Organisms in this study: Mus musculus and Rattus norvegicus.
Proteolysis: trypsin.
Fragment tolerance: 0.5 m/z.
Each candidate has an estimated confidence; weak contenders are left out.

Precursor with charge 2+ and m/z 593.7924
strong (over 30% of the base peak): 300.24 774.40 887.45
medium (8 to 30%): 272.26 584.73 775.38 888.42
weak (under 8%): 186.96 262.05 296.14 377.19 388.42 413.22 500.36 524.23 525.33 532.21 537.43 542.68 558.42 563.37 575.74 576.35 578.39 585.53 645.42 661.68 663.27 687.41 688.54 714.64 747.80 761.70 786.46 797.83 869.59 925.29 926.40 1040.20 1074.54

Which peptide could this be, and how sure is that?
LWLSYFDDK
Confidence in the match: 99%
Competing matches: nothing close

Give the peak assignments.
y2 at 262.05; a2 at 272.26; b2 at 300.24; y3 at 377.19; b3 at 413.22; b4 at 500.36; y4 at 524.23; y4+i at 525.33; y8^2 at 537.43; precursor-H2O^2 at 584.73; b5-H2O at 645.42; b5 at 663.27; y5 at 687.41; y5+i at 688.54; y6 at 774.40; y6+i at 775.38; y7 at 887.45; y7+i at 888.42; b7 at 925.29; b7+i at 926.40

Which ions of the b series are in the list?
b2, b3, b4, b5 and b7.

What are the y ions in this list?
y2, y3, y4, y5, y6, y7 and y8.

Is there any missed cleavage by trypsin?
No.

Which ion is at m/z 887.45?
At m/z 887.45: y7, corresponding to the last 7 residues (LSYFDDK), charge 1+.